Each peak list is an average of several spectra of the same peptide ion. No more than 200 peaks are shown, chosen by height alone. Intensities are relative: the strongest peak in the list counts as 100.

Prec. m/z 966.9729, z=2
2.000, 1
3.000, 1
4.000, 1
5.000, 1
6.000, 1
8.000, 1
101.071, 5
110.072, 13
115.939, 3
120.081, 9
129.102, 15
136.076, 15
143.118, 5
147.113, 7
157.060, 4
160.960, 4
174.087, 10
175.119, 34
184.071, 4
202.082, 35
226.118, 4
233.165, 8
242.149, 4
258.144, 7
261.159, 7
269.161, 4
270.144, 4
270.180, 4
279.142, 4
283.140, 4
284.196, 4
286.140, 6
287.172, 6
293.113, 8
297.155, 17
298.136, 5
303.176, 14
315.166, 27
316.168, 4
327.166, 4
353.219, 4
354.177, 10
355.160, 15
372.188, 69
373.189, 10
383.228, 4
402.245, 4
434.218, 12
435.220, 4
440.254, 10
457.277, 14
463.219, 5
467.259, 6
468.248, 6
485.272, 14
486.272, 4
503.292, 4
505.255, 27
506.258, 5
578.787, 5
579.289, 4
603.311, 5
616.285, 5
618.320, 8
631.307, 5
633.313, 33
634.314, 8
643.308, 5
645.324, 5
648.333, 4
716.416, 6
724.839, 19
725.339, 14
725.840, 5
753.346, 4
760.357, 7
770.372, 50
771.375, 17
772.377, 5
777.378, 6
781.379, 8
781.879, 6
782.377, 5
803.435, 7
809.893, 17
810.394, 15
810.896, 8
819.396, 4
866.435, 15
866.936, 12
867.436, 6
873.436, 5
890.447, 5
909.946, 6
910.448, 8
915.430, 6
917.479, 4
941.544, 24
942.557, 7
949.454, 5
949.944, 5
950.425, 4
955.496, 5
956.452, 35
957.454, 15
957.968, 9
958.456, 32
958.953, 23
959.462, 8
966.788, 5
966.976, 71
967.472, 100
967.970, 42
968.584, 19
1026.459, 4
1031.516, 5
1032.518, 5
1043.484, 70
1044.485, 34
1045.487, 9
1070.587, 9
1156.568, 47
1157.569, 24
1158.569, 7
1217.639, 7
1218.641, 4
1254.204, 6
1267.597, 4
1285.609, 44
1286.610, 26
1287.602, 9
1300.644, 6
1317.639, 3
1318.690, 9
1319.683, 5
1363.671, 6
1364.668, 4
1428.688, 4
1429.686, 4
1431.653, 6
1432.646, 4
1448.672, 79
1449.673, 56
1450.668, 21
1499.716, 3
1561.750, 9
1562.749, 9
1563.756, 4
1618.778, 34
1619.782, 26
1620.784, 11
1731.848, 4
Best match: NSLGIYELSWHQAMQR
Certainty: 99%
Chemical formula: C85H129N25O25S
Monoisotopic mass: 1931.9312 Da
Backbone bonds with an ion: 15 of 15
Protein match: D-2-hydroxyglutarate dehydrogenase (ydiJ, P77748)
Peak labels: 175.12 (y(1)), 303.18 (y(2)), 434.22 (y(3)), 505.26 (y(4)), 633.31 (y(5)), 770.37 (y(6)), 956.45 (y(7)), 1043.48 (y(8)), 1156.57 (y(9)), 578.79 (y(9)++), 1285.61 (y(10)), 643.31 (y(10)++), 1448.67 (y(11)), 724.84 (y(11)++), 1561.75 (y(12)), 781.38 (y(12)++), 1618.78 (y(13)), 809.89 (y(13)++), 1731.85 (y(14)), 866.44 (y(14)++), 909.95 (y(15)++), 202.08 (b(2)), 315.17 (b(3)), 372.19 (b(4)), 485.27 (b(5)), 648.33 (b(6)), 777.38 (b(7)), 1428.69 (b(12)), 1499.72 (b(13)), 616.29 (y(5)-NH3), 753.35 (y(6)-NH3), 1026.46 (y(8)-NH3), 1267.60 (y(10)-H2O), 1431.65 (y(11)-NH3), 184.07 (b(2)-H2O), 297.16 (b(3)-H2O), 298.14 (b(3)-NH3), 354.18 (b(4)-H2O), 355.16 (b(4)-NH3), 467.26 (b(5)-H2O), 468.25 (b(5)-NH3), 631.31 (b(6)-NH3), 760.36 (b(7)-NH3), 873.44 (b(8)-NH3), 174.09 (a(2)), 287.17 (a(3)), 457.28 (a(5)), 957.97 (p-H2O++), 958.46 (p-NH3++), 966.98 (p++), 258.14 (int SLG), 284.20 (int LGI), 293.11 (int YE), 463.22 (int GIYE), 101.07 (imm(Q)), 110.07 (imm(H)), 136.08 (imm(Y)), 316.17 (b(3) isotope), 373.19 (b(4) isotope), 435.22 (y(3) isotope), 486.27 (b(5) isotope), 506.26 (y(4) isotope), 579.29 (y(9)++ isotope), 634.31 (y(5) isotope), 725.34 (y(11)++ isotope), 725.84 (y(11)++ 2nd isotope), 771.38 (y(6) isotope), 772.38 (y(6) 2nd isotope), 781.88 (y(12)++ isotope), 782.38 (y(12)++ 2nd isotope), 810.39 (y(13)++ isotope), 810.90 (y(13)++ 2nd isotope), 866.94 (y(14)++ isotope), 867.44 (y(14)++ 2nd isotope), 910.45 (y(15)++ isotope), 957.45 (y(7) isotope), 958.95 (p-NH3++ isotope), 959.46 (p-NH3++ 2nd isotope), 967.47 (p++ isotope), 967.97 (p++ 2nd isotope), 1044.49 (y(8) isotope), 1045.49 (y(8) 2nd isotope), 1157.57 (y(9) isotope), 1158.57 (y(9) 2nd isotope), 1286.61 (y(10) isotope), 1287.60 (y(10) 2nd isotope), 1429.69 (b(12) isotope), 1432.65 (y(11)-NH3 isotope), 1449.67 (y(11) isotope), 1450.67 (y(11) 2nd isotope), 1562.75 (y(12) isotope), 1563.76 (y(12) 2nd isotope), 1619.78 (y(13) isotope), 1620.78 (y(13) 2nd isotope)

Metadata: The sample was obtained from Escherichia coli. Fragmentation | HCD.